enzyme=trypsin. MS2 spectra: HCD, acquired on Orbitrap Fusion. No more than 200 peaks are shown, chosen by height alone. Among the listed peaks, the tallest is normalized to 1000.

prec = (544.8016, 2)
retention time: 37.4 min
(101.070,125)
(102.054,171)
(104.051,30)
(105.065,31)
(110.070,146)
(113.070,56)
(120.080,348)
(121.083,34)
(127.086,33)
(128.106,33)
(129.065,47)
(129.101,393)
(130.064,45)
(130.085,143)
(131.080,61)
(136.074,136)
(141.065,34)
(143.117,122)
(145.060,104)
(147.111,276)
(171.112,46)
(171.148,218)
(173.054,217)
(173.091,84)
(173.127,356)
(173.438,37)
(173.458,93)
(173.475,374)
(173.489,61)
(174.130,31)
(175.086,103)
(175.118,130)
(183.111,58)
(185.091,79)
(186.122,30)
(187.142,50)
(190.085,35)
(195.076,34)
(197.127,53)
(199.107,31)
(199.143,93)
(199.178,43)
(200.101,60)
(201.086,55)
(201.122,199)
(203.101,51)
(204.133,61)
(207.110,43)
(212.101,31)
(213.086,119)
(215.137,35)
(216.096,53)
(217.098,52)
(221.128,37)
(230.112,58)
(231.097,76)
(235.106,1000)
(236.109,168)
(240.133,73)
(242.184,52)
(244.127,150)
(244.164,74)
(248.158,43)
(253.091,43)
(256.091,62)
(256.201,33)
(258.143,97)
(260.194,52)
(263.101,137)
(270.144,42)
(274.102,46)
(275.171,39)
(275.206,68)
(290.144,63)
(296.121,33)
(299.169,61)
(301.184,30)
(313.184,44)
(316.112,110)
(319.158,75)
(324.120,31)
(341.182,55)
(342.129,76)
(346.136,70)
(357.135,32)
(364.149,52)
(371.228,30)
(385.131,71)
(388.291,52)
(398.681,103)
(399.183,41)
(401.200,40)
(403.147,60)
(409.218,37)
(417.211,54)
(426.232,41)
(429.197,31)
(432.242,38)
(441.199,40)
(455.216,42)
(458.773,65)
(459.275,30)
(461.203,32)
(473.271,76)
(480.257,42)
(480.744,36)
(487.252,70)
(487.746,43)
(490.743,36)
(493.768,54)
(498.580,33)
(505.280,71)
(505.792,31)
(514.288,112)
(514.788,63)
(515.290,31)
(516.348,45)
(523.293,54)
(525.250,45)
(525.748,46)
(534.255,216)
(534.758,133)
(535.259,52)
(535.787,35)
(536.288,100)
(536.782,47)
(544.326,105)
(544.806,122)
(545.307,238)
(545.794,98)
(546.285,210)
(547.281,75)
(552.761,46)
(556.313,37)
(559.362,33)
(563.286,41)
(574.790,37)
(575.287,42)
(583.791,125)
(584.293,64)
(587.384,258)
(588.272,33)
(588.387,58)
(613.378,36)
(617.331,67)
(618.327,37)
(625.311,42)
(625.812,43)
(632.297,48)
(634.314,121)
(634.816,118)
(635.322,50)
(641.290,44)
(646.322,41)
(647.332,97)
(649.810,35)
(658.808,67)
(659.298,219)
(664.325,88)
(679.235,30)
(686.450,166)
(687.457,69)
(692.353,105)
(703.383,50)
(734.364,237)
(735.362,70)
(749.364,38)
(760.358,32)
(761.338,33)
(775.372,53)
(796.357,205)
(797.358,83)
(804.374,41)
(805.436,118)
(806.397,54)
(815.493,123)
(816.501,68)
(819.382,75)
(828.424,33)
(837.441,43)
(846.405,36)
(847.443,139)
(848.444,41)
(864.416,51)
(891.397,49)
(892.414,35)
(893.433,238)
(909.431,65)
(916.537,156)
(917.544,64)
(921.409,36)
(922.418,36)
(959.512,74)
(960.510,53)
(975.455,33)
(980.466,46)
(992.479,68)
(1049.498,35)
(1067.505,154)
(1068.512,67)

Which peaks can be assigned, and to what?
y1 +K at 147.111 | y2 +K at 275.206 | y3 +L at 388.291 | y4 +Q at 516.348 | y5 +A at 587.384 | y6 +V at 686.450 | y7 +E at 815.493 | y8 +T at 916.537 | y8^2+ at 458.773 | b1 +(+43.01)-E at 173.054 | b2 +T at 274.102 | b3 +E at 403.147 | y1-H2O at 129.101 | y1-NH3 at 130.085 | b2-H2O at 256.091 | b3-H2O at 385.131 | a1 at 145.060 | precursor-H2O^2+ at 535.787 | precursor-NH3^2+ at 536.288 | Imm-Q at 101.070 | Imm-E at 102.054 | y8^2+ 13C at 459.275 | y5 13C at 588.387 | y6 13C at 687.457 | y7 13C at 816.501 | y8 13C at 917.544

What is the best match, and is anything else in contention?
(+43.01)-ETEVAQLKK (probable)

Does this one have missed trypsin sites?
1 in total, after K8.

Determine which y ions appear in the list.
y1, y2, y3, y4, y5, y6, y7 and y8.

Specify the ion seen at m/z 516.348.
m/z: 516.348 | Ion: y4 | Description: the last 4 residues (QLKK), charge 1+

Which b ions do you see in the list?
b1, b2 and b3.